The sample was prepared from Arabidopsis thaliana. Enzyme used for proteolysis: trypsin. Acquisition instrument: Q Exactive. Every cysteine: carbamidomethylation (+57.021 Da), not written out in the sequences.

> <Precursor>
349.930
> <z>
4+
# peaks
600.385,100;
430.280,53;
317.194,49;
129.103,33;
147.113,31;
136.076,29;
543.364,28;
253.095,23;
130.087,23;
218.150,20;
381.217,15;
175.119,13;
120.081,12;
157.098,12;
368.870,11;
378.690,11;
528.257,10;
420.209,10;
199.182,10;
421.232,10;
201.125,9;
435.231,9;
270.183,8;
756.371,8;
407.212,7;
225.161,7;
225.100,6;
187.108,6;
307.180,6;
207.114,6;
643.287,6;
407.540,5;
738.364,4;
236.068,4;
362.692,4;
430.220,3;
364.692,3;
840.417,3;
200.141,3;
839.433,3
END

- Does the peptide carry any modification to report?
  Yes: oxidation on M8.

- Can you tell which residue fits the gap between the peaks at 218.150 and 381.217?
  The spacing of 163.067 matches tyrosine (Y), whose residue mass is 163.063.

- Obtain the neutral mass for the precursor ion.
  1395.691 Da, calculated as (m/z − 1.00728) × 4.

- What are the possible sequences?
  {"IDHKFDLM[Oxidation]YAK": "98%"}

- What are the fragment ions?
  120.081 imm. F, 129.103 y1-18, 130.087 y1-17, 136.076 imm. Y, 147.113 y1, 200.141 y2-18, 201.125 a2, 218.150 y2, 378.690 b6(2+), 381.217 y3, 435.231 b7(2+), 528.257 y4, 738.364 b6-18, 756.371 b6, 839.433 y7-64

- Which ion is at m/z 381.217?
  At m/z 381.217 the ion is y3, which denotes the last 3 residues (YAK), charge 1+.

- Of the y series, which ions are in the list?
  y1, y2, y3 and y4.

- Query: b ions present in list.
  b6 and b7.

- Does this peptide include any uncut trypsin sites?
  The sequence shows 1: after K4.